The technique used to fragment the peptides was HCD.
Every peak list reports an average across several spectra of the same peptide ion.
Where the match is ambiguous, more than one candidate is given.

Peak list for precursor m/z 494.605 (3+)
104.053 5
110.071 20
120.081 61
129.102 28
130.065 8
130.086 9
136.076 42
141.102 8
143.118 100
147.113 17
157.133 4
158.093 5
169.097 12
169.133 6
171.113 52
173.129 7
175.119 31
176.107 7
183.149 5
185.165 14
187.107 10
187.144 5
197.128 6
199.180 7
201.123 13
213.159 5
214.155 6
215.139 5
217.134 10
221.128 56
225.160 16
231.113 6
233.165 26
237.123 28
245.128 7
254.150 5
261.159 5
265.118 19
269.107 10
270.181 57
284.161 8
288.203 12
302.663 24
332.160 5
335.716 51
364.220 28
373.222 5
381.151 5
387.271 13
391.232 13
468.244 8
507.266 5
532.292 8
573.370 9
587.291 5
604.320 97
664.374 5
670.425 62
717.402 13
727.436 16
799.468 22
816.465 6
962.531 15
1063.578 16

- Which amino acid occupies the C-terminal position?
  That is arginine (R).

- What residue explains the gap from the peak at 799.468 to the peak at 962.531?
  The match is tyrosine (Y): gap 163.063, residue mass 163.063.

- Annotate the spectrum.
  [(175.12, "y1 +R"), (288.20, "y2 +L"), (387.27, "y3 +V"), (573.37, "y4 +K(cm)"), (670.43, "y5 +P"), (335.72, "y5^2"), (799.47, "y6 +E"), (962.53, "y7 +Y"), (1063.58, "y8 +T"), (532.29, "y8^2"), (171.11, "b2 +GL"), (158.09, "y1-17"), (391.23, "y6-18^2"), (254.15, "b3-18"), (143.12, "a2"), (185.17, "internal VL-28"), (187.14, "internal LT-28"), (197.13, "internal LT-18"), (213.16, "internal VL"), (215.14, "internal LT"), (237.12, "internal TY-28"), (265.12, "internal TY"), (284.16, "internal PK(cm)"), (120.08, "Imm-F"), (136.08, "Imm-Y")]

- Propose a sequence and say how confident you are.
  GLTFTYEPK(cm)VLR (0.99)